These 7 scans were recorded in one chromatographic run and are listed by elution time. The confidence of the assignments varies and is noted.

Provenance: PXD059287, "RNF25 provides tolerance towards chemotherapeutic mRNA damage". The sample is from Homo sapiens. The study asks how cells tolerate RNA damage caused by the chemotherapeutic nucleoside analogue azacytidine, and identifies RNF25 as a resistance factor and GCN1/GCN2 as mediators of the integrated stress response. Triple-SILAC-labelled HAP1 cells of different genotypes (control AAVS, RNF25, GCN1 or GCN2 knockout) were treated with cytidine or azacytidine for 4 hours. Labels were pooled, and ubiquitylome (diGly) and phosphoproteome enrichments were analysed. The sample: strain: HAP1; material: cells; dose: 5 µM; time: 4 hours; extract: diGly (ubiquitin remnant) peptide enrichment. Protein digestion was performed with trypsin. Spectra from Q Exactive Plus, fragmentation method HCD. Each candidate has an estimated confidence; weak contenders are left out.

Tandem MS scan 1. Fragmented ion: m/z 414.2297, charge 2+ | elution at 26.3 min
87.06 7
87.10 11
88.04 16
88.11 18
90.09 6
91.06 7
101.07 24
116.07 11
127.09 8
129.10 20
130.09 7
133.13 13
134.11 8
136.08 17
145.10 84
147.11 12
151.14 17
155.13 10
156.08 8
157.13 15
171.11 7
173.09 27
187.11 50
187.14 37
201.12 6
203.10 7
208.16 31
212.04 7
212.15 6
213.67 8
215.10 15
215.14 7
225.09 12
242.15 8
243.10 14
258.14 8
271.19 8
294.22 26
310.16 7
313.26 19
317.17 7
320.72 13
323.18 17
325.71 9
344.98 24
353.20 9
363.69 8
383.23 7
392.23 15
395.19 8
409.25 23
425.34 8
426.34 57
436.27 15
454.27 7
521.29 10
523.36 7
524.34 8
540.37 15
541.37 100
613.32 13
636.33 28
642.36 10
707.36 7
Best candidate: none found

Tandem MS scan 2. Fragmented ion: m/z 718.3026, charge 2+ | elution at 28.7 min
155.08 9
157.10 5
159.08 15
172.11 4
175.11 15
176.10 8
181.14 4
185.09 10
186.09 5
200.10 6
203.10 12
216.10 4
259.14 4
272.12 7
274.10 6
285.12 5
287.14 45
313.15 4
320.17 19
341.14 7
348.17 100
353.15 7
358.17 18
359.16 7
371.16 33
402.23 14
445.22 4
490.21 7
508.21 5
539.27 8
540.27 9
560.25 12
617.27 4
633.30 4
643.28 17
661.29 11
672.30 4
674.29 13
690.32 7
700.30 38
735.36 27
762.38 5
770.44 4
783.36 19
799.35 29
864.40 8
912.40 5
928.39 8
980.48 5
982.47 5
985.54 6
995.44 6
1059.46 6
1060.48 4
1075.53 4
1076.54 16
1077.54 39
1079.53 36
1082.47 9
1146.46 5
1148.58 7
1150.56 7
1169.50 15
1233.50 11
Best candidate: TTSSMEPNEM(ox)MR(+6) 45% / TTSSMEPNEMM(ox)R(+6) 35% / TTSSM(ox)EPNEMMR(+6) 10%
The peaks do not settle the modification site.
Fragment matches, taking the likeliest candidate:
155.08 9 unknown
157.10 5 unknown
159.08 15 unknown
172.11 4 unknown
175.11 15 a2+
176.10 8 unknown
181.14 4 y1+
185.09 10 b2-H2O+
186.09 5 unknown
200.10 6 unknown
203.10 12 b2+
216.10 4 unknown
259.14 4 unknown
272.12 7 b3-H2O+
274.10 6 unknown
285.12 5 unknown
287.14 45 unknown
313.15 4 unknown
320.17 19 unknown
341.14 7 unknown
348.17 100 unknown
353.15 7 unknown
358.17 18 unknown
359.16 7 unknown
371.16 33 unknown
402.23 14 unknown
445.22 4 unknown
490.21 7 unknown
508.21 5 b5+
539.27 8 unknown
540.27 9 unknown
560.25 12 unknown
617.27 4 unknown
633.30 4 unknown
643.28 17 unknown
661.29 11 unknown
672.30 4 unknown
674.29 13 unknown
690.32 7 unknown
700.30 38 unknown
735.36 27 y6-CH4SO+
762.38 5 unknown
770.44 4 unknown
783.36 19 unknown
799.35 29 y6+
864.40 8 y7-CH4SO+
912.40 5 unknown
928.39 8 y7+
980.48 5 unknown
982.47 5 unknown
985.54 6 unknown
995.44 6 y8-CH4SO+
1059.46 6 y8+
1060.48 4 unknown
1075.53 4 unknown
1076.54 16 unknown
1077.54 39 unknown
1079.53 36 unknown
1082.47 9 y9-CH4SO+
1146.46 5 y9+
1148.58 7 unknown
1150.56 7 unknown
1169.50 15 y10-CH4SO+
1233.50 11 y10+

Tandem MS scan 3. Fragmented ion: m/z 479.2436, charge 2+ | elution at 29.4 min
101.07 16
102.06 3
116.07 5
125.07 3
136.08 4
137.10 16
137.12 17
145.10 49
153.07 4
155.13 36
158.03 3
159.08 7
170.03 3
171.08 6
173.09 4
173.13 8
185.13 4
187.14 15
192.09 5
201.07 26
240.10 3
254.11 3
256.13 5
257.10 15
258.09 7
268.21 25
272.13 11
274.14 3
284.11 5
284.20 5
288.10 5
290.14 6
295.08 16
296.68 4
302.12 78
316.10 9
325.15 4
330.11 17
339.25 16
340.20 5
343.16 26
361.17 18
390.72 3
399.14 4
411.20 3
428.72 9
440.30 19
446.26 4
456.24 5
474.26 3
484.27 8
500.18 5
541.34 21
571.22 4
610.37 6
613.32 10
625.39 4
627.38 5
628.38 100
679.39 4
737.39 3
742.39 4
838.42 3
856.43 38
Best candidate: TC[+125.0477]STTALK[+8.0142] 90%
Fragment matches:
101.07 16 unknown
102.06 3 unknown
116.07 5 unknown
125.07 3 unknown
136.08 4 unknown
137.10 16 unknown
137.12 17 y1-H2O+
145.10 49 internal TA-CO
153.07 4 unknown
155.13 36 y1+
158.03 3 unknown
159.08 7 unknown
170.03 3 unknown
171.08 6 unknown
173.09 4 internal TA
173.13 8 unknown
185.13 4 internal AL
187.14 15 unknown
192.09 5 unknown
201.07 26 unknown
240.10 3 unknown
254.11 3 unknown
256.13 5 internal TTA-H2O
257.10 15 unknown
258.09 7 unknown
268.21 25 y2+
272.13 11 internal STT-H2O
274.14 3 internal TTA
284.11 5 unknown
284.20 5 unknown
288.10 5 unknown
290.14 6 internal STT
295.08 16 unknown
296.68 4 unknown
302.12 78 a2+
316.10 9 internal C[+125.0477]S
325.15 4 unknown
330.11 17 b2+
339.25 16 y3+
340.20 5 unknown
343.16 26 unknown
361.17 18 internal STTA
390.72 3 unknown
399.14 4 b3-H2O+
411.20 3 unknown
428.72 9 y7++
440.30 19 y4+
446.26 4 unknown
456.24 5 unknown
474.26 3 unknown
484.27 8 unknown
500.18 5 b4-H2O+
541.34 21 y5+
571.22 4 unknown
610.37 6 y6-H2O+
613.32 10 unknown
625.39 4 unknown
627.38 5 unknown
628.38 100 y6+
679.39 4 unknown
737.39 3 unknown
742.39 4 unknown
838.42 3 y7-H2O+
856.43 38 y7+

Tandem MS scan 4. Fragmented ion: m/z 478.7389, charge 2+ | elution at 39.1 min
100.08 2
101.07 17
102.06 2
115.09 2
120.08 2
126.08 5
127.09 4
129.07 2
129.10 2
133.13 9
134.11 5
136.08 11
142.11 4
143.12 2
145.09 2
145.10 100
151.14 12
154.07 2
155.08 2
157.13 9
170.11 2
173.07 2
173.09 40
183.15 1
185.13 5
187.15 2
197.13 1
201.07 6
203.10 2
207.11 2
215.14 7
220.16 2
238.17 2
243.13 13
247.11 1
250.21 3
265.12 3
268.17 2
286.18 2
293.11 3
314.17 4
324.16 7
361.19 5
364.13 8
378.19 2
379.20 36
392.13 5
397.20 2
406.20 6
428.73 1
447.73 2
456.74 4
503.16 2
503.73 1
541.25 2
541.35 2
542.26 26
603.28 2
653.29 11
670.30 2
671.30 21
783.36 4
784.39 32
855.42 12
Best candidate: TALEYC[+125.0477]K[+4.0251] 90%
Fragment matches:
100.08 2 unknown
101.07 17 unknown
102.06 2 imm. E
115.09 2 unknown
120.08 2 unknown
126.08 5 unknown
127.09 4 unknown
129.07 2 unknown
129.10 2 unknown
133.13 9 y1-H2O+
134.11 5 y1-NH3+
136.08 11 imm. Y
142.11 4 unknown
143.12 2 unknown
145.09 2 unknown
145.10 100 a2+
151.14 12 y1+
154.07 2 unknown
155.08 2 b2-H2O+
157.13 9 internal AL-CO
170.11 2 unknown
173.07 2 unknown
173.09 40 b2+
183.15 1 unknown
185.13 5 internal AL
187.15 2 unknown
197.13 1 unknown
201.07 6 unknown
203.10 2 unknown
207.11 2 unknown
215.14 7 internal LE-CO
220.16 2 unknown
238.17 2 unknown
243.13 13 internal LE
247.11 1 unknown
250.21 3 unknown
265.12 3 internal EY-CO
268.17 2 b3-H2O+
286.18 2 b3+
293.11 3 internal EY
314.17 4 internal ALE
324.16 7 unknown
361.19 5 y2-H2O+
364.13 8 internal YC[+125.0477]-CO
378.19 2 unknown
379.20 36 y2+
392.13 5 internal YC[+125.0477]
397.20 2 unknown
406.20 6 internal LEY
428.73 1 unknown
447.73 2 unknown
456.74 4 unknown
503.16 2 unknown
503.73 1 unknown
541.25 2 unknown
541.35 2 unknown
542.26 26 y3+
603.28 2 unknown
653.29 11 y4-H2O+
670.30 2 unknown
671.30 21 y4+
783.36 4 unknown
784.39 32 y5+
855.42 12 y6+

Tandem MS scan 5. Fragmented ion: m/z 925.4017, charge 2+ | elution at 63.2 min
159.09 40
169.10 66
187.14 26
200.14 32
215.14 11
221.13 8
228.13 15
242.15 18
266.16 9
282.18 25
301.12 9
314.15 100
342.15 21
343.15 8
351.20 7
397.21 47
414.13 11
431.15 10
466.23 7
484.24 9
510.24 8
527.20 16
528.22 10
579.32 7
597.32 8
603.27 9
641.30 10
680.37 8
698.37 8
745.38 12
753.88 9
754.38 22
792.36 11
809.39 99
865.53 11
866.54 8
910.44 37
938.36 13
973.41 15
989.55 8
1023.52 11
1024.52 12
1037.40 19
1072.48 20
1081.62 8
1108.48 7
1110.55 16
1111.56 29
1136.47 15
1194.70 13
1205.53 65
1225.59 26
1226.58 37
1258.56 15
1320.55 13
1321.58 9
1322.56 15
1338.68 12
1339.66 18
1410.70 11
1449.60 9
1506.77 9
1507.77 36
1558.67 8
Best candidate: NINDAWVC[+125.0477]TNDM[+15.9949]FR[+10.0083] 45%
Fragment matches:
159.09 40 imm. W
169.10 66 unknown
187.14 26 unknown
200.14 32 a2+
215.14 11 unknown
221.13 8 unknown
228.13 15 b2+
242.15 18 unknown
266.16 9 unknown
282.18 25 unknown
301.12 9 unknown
314.15 100 unknown
342.15 21 unknown
343.15 8 unknown
351.20 7 unknown
397.21 47 unknown
414.13 11 unknown
431.15 10 unknown
466.23 7 unknown
484.24 9 unknown
510.24 8 b5-H2O+
527.20 16 unknown
528.22 10 unknown
579.32 7 unknown
597.32 8 unknown
603.27 9 unknown
641.30 10 unknown
680.37 8 unknown
698.37 8 unknown
745.38 12 unknown
753.88 9 unknown
754.38 22 unknown
792.36 11 unknown
809.39 99 unknown
865.53 11 unknown
866.54 8 unknown
910.44 37 unknown
938.36 13 unknown
973.41 15 y7-CH4SO+
989.55 8 unknown
1023.52 11 unknown
1024.52 12 unknown
1037.40 19 y7+
1072.48 20 y8-CH4SO+
1081.62 8 unknown
1108.48 7 unknown
1110.55 16 unknown
1111.56 29 unknown
1136.47 15 y8+
1194.70 13 unknown
1205.53 65 unknown
1225.59 26 unknown
1226.58 37 unknown
1258.56 15 y9-CH4SO+
1320.55 13 unknown
1321.58 9 unknown
1322.56 15 y9+
1338.68 12 unknown
1339.66 18 unknown
1410.70 11 unknown
1449.60 9 unknown
1506.77 9 unknown
1507.77 36 unknown
1558.67 8 y12-CH4SO+

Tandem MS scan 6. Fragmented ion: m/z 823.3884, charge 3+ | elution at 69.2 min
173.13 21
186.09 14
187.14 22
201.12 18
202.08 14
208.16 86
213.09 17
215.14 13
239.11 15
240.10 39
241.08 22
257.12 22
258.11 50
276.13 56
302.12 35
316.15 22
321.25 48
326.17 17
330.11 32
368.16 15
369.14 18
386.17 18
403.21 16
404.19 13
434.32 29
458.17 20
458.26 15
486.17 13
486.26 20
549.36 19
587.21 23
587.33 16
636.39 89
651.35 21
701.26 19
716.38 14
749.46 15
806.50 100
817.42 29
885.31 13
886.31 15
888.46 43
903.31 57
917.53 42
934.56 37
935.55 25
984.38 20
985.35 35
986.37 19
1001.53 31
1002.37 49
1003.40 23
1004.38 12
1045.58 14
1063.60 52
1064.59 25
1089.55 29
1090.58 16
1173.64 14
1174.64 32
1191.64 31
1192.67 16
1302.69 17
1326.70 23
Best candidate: TC[+125.0477]QENSDVFQQEQGISDLLGK[+4.0251] 90%
Fragment matches:
173.13 21 internal IS-CO
186.09 14 internal QG
187.14 22 unknown
201.12 18 internal IS
202.08 14 internal NS
208.16 86 y2+
213.09 17 unknown
215.14 13 unknown
239.11 15 unknown
240.10 39 internal QE-H2O
241.08 22 unknown
257.12 22 internal QQ
258.11 50 internal QE
276.13 56 internal FQ
302.12 35 a2+
316.15 22 internal ISD
321.25 48 y3+
326.17 17 unknown
330.11 32 b2+
368.16 15 internal QQE-H2O
369.14 18 unknown
386.17 18 internal QQE
403.21 16 unknown
404.19 13 internal FQQ
434.32 29 y4+
458.17 20 b3+
458.26 15 unknown
486.17 13 internal C[+125.0477]QE
486.26 20 unknown
549.36 19 y5+
587.21 23 b4+
587.33 16 y11-H2O++
636.39 89 y6+
651.35 21 y12-H2O++
701.26 19 b5+
716.38 14 unknown
749.46 15 y7+
806.50 100 y8+
817.42 29 unknown
885.31 13 b7-H2O+
886.31 15 unknown
888.46 43 unknown
903.31 57 b7+
917.53 42 y9-NH3+
934.56 37 y9+
935.55 25 unknown
984.38 20 b8-H2O+
985.35 35 b8-NH3+
986.37 19 unknown
1001.53 31 unknown
1002.37 49 b8+
1003.40 23 unknown
1004.38 12 unknown
1045.58 14 y10-H2O+
1063.60 52 y10+
1064.59 25 unknown
1089.55 29 unknown
1090.58 16 unknown
1173.64 14 y11-H2O+
1174.64 32 y11-NH3+
1191.64 31 y11+
1192.67 16 unknown
1302.69 17 y12-NH3+
1326.70 23 unknown

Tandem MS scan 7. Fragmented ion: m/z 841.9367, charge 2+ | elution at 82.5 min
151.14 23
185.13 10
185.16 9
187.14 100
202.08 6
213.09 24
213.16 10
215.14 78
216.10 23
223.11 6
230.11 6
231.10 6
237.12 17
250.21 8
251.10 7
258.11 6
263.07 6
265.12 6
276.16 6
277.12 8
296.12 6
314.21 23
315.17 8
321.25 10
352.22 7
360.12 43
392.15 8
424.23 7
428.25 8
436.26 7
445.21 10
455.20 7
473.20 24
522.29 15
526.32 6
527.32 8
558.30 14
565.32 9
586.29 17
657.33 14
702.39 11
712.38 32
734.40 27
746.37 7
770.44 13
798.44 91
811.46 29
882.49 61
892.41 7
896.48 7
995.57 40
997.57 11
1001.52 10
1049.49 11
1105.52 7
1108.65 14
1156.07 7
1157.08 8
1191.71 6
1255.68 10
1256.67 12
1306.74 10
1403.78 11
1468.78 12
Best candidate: TNPDM(ox)LLAVFEDAVK(+4) 99%
Bond coverage: 12 of 14
Fragment matches:
151.14 23 y1+
185.13 10 unknown
185.16 9 unknown
187.14 100 unknown
202.08 6 unknown
213.09 24 unknown
213.16 10 unknown
215.14 78 unknown
216.10 23 b2+
223.11 6 unknown
230.11 6 unknown
231.10 6 unknown
237.12 17 unknown
250.21 8 y2+
251.10 7 unknown
258.11 6 unknown
263.07 6 unknown
265.12 6 unknown
276.16 6 unknown
277.12 8 unknown
296.12 6 b3-NH3+
314.21 23 unknown
315.17 8 unknown
321.25 10 y3+
352.22 7 unknown
360.12 43 internal PDM(ox)
392.15 8 internal FED
424.23 7 unknown
428.25 8 unknown
436.26 7 y4+
445.21 10 unknown
455.20 7 unknown
473.20 24 internal PDM(ox)L
522.29 15 unknown
526.32 6 unknown
527.32 8 unknown
558.30 14 unknown
565.32 9 y5+
586.29 17 internal PDM(ox)LL
657.33 14 internal PDM(ox)LLA
702.39 11 y13-CH4SO++
712.38 32 y6+
734.40 27 y13++
746.37 7 unknown
770.44 13 unknown
798.44 91 unknown
811.46 29 y7+
882.49 61 y8+
892.41 7 unknown
896.48 7 unknown
995.57 40 y9+
997.57 11 unknown
1001.52 10 unknown
1049.49 11 unknown
1105.52 7 unknown
1108.65 14 y10+
1156.07 7 unknown
1157.08 8 unknown
1191.71 6 unknown
1255.68 10 y11+
1256.67 12 y11+ M+1
1306.74 10 unknown
1403.78 11 y13-CH4SO+
1468.78 12 unknown